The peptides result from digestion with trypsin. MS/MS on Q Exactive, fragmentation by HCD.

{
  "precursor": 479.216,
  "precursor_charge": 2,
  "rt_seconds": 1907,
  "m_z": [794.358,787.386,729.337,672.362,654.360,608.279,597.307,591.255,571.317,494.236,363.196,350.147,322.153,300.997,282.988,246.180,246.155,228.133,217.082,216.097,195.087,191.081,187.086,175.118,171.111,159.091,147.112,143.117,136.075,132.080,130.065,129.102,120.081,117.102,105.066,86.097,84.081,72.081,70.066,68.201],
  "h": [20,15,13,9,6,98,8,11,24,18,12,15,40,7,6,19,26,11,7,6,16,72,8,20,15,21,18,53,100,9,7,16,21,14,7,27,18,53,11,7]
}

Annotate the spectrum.
175.118	y1+ +R
363.196	y3+ +ST
494.236	y4+ +M
608.279	y5+ +N
794.358	y6+ +W
350.147	b2+ +YW
591.255	y5-NH3+
322.153	a2+
136.075	imm Y
159.091	imm W

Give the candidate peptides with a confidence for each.
YWNMSTR
P(correct): 99%

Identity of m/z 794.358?
The ion at m/z 794.358 is y6+, corresponding to the last 6 residues (WNMSTR), charge 1+.

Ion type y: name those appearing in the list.
y1, y3, y4, y5 and y6.